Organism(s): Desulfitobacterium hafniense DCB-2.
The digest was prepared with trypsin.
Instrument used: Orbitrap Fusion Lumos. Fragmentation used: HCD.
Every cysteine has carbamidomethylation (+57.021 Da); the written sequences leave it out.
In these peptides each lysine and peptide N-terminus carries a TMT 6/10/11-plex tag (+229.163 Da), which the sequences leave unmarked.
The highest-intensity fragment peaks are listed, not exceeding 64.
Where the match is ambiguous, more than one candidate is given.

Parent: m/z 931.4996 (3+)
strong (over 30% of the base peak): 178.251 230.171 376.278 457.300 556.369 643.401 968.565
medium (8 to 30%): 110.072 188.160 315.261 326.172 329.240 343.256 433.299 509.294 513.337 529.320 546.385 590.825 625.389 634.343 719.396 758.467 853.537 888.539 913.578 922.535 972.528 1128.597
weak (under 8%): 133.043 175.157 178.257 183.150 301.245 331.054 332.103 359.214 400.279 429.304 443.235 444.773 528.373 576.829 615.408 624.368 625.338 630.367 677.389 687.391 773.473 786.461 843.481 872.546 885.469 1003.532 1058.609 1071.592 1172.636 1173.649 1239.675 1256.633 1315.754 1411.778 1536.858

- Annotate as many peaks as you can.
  {"imm. H": 110.072, "whole tag": 230.171, "y1": 376.278, "y5^2": 443.235, "b3^2": 444.773, "b4^2": 509.294, "y2": 513.337, "b5^2": 590.825, "y3-NH3": 624.368, "b6-H2O^2": 625.338, "b6^2": 634.343, "b8^2": 719.396, "y5": 885.469, "b3": 888.539, "y8": 1256.633, "b9": 1536.858}

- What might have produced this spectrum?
  WKDEYSIGVEEIDEQHK (0.99)

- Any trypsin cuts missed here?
  The sequence shows 1: after K2.

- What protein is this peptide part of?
  Hemerythrin-like metal-binding protein (Dhaf_0183, B8FZG8), residues 4 to 20.

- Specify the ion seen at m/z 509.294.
  For m/z 509.294, the assignment is b4^2: the first 4 residues (WKDE), charge 2+.